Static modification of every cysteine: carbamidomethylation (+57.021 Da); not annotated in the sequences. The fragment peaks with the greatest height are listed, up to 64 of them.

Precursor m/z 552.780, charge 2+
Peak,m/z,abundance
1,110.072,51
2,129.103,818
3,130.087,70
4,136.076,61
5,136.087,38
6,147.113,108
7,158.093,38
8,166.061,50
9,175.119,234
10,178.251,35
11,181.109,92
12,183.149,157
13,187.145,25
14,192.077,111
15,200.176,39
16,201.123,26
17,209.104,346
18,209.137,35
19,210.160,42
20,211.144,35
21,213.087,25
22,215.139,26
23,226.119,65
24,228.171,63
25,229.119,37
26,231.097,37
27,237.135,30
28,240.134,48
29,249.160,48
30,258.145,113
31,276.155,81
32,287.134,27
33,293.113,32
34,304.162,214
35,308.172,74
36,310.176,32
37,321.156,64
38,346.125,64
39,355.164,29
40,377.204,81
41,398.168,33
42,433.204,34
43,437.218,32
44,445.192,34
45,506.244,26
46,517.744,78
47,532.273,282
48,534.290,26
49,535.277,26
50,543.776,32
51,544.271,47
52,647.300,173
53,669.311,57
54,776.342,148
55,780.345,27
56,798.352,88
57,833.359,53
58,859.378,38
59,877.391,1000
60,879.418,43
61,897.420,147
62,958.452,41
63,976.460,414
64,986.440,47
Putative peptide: KVTEDVEER - 99%
Calculated monoisotopic mass: 1103.5459 Da; Intensity explained: 48%; Bond coverage: 8 of 8; Measured neutral mass: 1103.545 Da; Residues whose order the peaks leave open: none
Peak annotations: {"877.391": "y7", "976.460": "y8", "532.273": "y4", "175.119": "y1", "304.162": "y2", "647.300": "y5", "776.342": "y6", "346.125": "internal-TED", "228.171": "b2", "544.271": "prec-NH3++", "210.160": "b2-H2O", "958.452": "y8-H2O", "200.176": "a2", "859.378": "y7-H2O", "158.093": "y1-NH3", "229.119": "internal-VE", "231.097": "internal-TE", "211.144": "b2-NH3", "433.204": "y3", "445.192": "internal-VTED", "543.776": "prec-H2O++", "287.134": "y2-NH3", "201.123": "internal-VT", "213.087": "internal-TE-H2O"}

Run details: The biological material was derived from Moorella thermoacetica ATCC 39073. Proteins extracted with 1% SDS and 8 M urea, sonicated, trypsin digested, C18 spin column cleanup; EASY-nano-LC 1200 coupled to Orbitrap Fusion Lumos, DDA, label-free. Conditions of this sample: strain: ATCC 39073. The proteins underwent trypsin digestion. Acquired on Orbitrap Fusion Lumos with HCD.